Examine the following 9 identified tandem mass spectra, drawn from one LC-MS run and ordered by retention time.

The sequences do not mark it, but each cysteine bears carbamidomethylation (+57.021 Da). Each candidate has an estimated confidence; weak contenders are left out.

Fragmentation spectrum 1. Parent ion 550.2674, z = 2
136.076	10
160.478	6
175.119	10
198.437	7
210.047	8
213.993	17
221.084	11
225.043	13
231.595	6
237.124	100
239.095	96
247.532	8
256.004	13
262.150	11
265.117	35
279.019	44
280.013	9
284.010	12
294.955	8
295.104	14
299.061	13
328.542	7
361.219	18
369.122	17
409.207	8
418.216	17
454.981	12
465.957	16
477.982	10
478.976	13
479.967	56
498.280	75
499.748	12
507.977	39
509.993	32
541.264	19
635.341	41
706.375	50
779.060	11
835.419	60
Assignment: TYQ(+0.98)AHHVSR - near certain, 99%
Bonds covered: 8 of 8
Fragment annotation: 136.076 is imm(Y) | 175.119 is y1+ | 237.124 is a2+ | 262.150 is y2+ | 265.117 is b2+ | 361.219 is y3+ | 409.207 is y7-H2O++ | 418.216 is y7++ | 498.280 is y4+ | 499.748 is y8++ | 541.264 is prec-H2O++ | 635.341 is y5+ | 706.375 is y6+ | 835.419 is y7+

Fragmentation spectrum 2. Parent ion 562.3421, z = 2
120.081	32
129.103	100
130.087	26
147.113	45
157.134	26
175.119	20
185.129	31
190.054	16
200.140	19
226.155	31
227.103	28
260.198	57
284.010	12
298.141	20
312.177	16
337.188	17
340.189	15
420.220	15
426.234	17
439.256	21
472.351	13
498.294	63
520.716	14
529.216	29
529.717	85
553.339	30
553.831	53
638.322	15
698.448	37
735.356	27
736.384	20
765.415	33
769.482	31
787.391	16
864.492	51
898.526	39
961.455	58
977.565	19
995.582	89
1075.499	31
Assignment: KPEAPELVLK - near certain, 99%
Bonds covered: 8 of 9
Fragment annotation: 129.103 is y1-H2O+ | 130.087 is y1-NH3+ | 147.113 is y1+ | 226.155 is b2+ | 227.103 is internal PE | 260.198 is y2+ | 298.141 is internal PEA | 337.188 is b3-H2O+ | 340.189 is internal PEL | 426.234 is b4+ | 439.256 is internal PELV | 472.351 is y4+ | 498.294 is y9++ | 553.339 is prec-H2O++ | 553.831 is prec-NH3++ | 698.448 is y6+ | 765.415 is b7+ | 769.482 is y7+ | 864.492 is b8+ | 898.526 is y8+ | 977.565 is b9+ | 995.582 is y9+

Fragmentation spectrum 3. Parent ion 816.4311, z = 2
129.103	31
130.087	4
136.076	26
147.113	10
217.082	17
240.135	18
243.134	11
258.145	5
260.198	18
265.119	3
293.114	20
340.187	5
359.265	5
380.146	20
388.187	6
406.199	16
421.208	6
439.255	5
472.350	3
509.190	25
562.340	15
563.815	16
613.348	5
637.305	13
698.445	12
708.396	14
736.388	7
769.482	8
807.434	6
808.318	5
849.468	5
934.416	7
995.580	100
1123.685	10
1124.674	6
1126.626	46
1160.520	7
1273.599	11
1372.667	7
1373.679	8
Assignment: SEYEKPEAPELVLK - near certain, 99%
Bonds covered: 10 of 13
Fragment annotation: 129.103 is y1-H2O+ | 130.087 is y1-NH3+ | 136.076 is imm(Y) | 147.113 is y1+ | 217.082 is b2+ | 240.135 is internal EK-H2O | 243.134 is internal EL | 258.145 is internal EK | 260.198 is y2+ | 265.119 is internal EY-CO | 293.114 is internal EY | 340.187 is internal PEL | 359.265 is y3+ | 380.146 is b3+ | 421.208 is internal YEK | 439.255 is internal PELV | 472.350 is y4+ | 509.190 is b4+ | 562.340 is y10++ | 637.305 is b11++ | 698.445 is y6+ | 708.396 is y12++ | 769.482 is y7+ | 807.434 is prec-H2O++ | 934.416 is b8+ | 995.580 is y9+ | 1123.685 is y10+ | 1160.520 is b10+ | 1273.599 is b11+ | 1372.667 is b12+ | 1373.679 is b12+ 13C

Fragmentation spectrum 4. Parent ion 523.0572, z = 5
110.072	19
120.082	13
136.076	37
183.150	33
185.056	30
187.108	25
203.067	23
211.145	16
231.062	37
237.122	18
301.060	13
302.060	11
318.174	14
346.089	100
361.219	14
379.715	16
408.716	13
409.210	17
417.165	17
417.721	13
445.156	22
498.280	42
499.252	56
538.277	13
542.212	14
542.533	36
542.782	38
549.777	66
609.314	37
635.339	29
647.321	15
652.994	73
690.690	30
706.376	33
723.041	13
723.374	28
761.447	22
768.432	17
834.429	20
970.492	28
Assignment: (+42.01)-NAQNWGMQRATNVTYQAHHVSR - very likely, 90%
Bonds covered: 7 of 21
Fragment annotation: 110.072 is imm(H) | 136.076 is imm(Y) | 318.174 is y5++ | 361.219 is y3+ | 408.716 is y7-H2O++ | 409.210 is y7-NH3++ | 417.721 is y7++ | 498.280 is y4+ | 499.252 is y8++ | 549.777 is y9++ | 635.339 is y5+ | 706.376 is y6+ | 834.429 is y7+

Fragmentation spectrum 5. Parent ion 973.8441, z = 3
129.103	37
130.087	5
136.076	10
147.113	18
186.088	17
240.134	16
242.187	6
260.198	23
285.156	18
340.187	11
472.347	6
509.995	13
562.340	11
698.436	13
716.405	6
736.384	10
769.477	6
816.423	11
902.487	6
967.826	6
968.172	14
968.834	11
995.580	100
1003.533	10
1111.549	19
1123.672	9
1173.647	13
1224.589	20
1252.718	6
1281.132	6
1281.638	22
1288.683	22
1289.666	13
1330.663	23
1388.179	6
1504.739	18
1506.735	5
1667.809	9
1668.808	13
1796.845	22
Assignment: (+43.01)-RAGEIKGFTGIDSEYEKPEAPELVLK - near certain, 99%
Bonds covered: 14 of 25
Fragment annotation: 129.103 is y1-H2O+ | 130.087 is y1-NH3+ | 136.076 is imm(Y) | 147.113 is y1+ | 242.187 is y2-H2O+ | 260.198 is y2+ | 340.187 is internal PEL | 472.347 is y4+ | 562.340 is y10++ | 698.436 is y6+ | 769.477 is y7+ | 816.423 is y14++ | 902.487 is b8+ | 967.826 is prec-H2O+++ | 968.172 is prec-NH3+++ | 995.580 is y9+ | 1003.533 is b9+ | 1111.549 is b20++ | 1123.672 is y10+ | 1173.647 is b11+ | 1224.589 is b22++ | 1252.718 is y11+ | 1281.132 is b23++ | 1288.683 is b12+ | 1330.663 is b24++ | 1504.739 is b14+ | 1667.809 is b15+ | 1668.808 is b15+ 13C | 1796.845 is b16+

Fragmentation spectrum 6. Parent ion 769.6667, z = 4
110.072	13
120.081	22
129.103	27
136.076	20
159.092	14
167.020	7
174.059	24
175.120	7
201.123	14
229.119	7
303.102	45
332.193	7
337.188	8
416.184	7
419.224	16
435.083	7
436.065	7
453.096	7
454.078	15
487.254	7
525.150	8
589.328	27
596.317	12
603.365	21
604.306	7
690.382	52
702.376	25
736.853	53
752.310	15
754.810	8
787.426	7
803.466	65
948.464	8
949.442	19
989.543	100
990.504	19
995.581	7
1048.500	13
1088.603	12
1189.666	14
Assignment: RNKRGQVVGTRGGFRGCTVWLTGLSGAGK - very likely, 90%
Bonds covered: 10 of 28
Fragment annotation: 120.081 is imm(F) | 129.103 is y1-H2O+ | 159.092 is imm(W) | 201.123 is internal TV | 332.193 is y4+ | 419.224 is y5+ | 589.328 is y7+ | 690.382 is y8+ | 803.466 is y9+ | 989.543 is y10+ | 990.504 is y19++ | 995.581 is b9+ | 1088.603 is y11+ | 1189.666 is y12+

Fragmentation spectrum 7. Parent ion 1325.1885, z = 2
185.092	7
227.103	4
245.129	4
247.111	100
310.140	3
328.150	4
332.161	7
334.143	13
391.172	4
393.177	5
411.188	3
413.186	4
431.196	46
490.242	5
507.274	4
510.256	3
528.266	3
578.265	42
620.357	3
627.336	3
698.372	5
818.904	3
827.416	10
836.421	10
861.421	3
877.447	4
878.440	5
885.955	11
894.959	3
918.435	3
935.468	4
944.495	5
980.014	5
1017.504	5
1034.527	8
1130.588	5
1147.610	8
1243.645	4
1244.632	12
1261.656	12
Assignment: QHAAVLEEGVLNPETTVVAIFPSPM - near certain, 99%
Bonds covered: 12 of 24
Fragment annotation: 185.092 is internal PS | 227.103 is internal PE | 245.129 is internal FP | 247.111 is y2+ | 310.140 is internal PET-H2O | 328.150 is internal PET | 332.161 is internal FPS | 334.143 is y3+ | 391.172 is b4-NH3+ | 413.186 is y4-H2O+ | 431.196 is y4+ | 490.242 is b5-NH3+ | 528.266 is internal PETTV | 578.265 is y5+ | 620.357 is b6+ | 627.336 is internal PETTVV | 836.421 is b16-H2O++ | 878.440 is b8+ | 885.955 is b17-H2O++ | 894.959 is b17++ | 918.435 is b9-NH3+ | 944.495 is b18++ | 980.014 is b19++ | 1017.504 is b10-NH3+ | 1034.527 is b10+ | 1130.588 is b11-NH3+ | 1147.610 is b11+ | 1243.645 is b12-H2O+ | 1244.632 is b12-NH3+ | 1261.656 is b12+

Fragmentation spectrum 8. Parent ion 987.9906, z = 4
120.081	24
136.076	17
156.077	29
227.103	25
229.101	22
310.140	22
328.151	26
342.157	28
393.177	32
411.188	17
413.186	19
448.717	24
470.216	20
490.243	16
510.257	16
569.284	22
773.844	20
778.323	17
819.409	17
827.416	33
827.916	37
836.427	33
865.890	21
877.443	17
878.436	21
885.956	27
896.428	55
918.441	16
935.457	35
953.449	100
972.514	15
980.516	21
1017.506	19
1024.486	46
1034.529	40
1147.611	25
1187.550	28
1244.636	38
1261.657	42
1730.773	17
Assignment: QHAAVLEEGVLNPETTVVAIFPSPMMYAGPTEVQWH - very likely, 90%
Bonds covered: 15 of 35
Fragment annotation: 120.081 is imm(F) | 136.076 is imm(Y) | 156.077 is y1+ | 227.103 is internal PE | 229.101 is internal PM | 310.140 is internal PET-H2O | 328.151 is internal PET | 342.157 is y2+ | 413.186 is internal PSPM | 448.717 is y7++ | 470.216 is y3+ | 490.243 is b5-NH3+ | 569.284 is y4+ | 773.844 is y13++ | 836.427 is b16-H2O++ | 865.890 is y15++ | 878.436 is b8+ | 885.956 is b17-H2O++ | 896.428 is y7+ | 918.441 is b9-NH3+ | 935.457 is b9+ | 953.449 is y8+ | 1017.506 is b10-NH3+ | 1024.486 is y9+ | 1034.529 is b10+ | 1147.611 is b11+ | 1187.550 is y10+ | 1244.636 is b12-NH3+ | 1261.657 is b12+ | 1730.773 is y15+

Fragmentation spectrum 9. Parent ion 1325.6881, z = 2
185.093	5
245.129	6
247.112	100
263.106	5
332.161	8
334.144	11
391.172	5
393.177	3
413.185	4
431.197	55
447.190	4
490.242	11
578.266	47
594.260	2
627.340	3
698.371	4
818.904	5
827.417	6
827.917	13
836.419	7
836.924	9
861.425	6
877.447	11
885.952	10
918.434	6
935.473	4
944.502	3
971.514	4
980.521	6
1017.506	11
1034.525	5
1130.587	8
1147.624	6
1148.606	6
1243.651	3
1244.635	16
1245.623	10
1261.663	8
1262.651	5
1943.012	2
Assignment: QHAAVLEEGVLNPETTVVAIFPSPM picked at isotope +1 - very likely, 90%
Bonds covered: 9 of 24
Fragment annotation: 185.093 is internal PS | 245.129 is internal FP | 247.112 is y2+ | 332.161 is internal FPS | 334.144 is y3+ | 391.172 is b4-NH3+ | 413.185 is y4-H2O+ | 431.197 is y4+ | 490.242 is b5-NH3+ | 578.266 is y5+ | 627.340 is internal PETTVV | 836.419 is b16-H2O++ | 836.924 is b16-NH3++ | 861.425 is b8-NH3+ | 885.952 is b17-H2O++ | 918.434 is b9-NH3+ | 935.473 is b9+ | 944.502 is b18++ | 971.514 is b19-NH3++ | 1017.506 is b10-NH3+ | 1034.525 is b10+ | 1130.587 is b11-NH3+ | 1147.624 is b11+ | 1243.651 is b12-H2O+ | 1244.635 is b12-NH3+ | 1261.663 is b12+

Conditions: Origin (species): Homo sapiens. How were the ions fragmented? By HCD.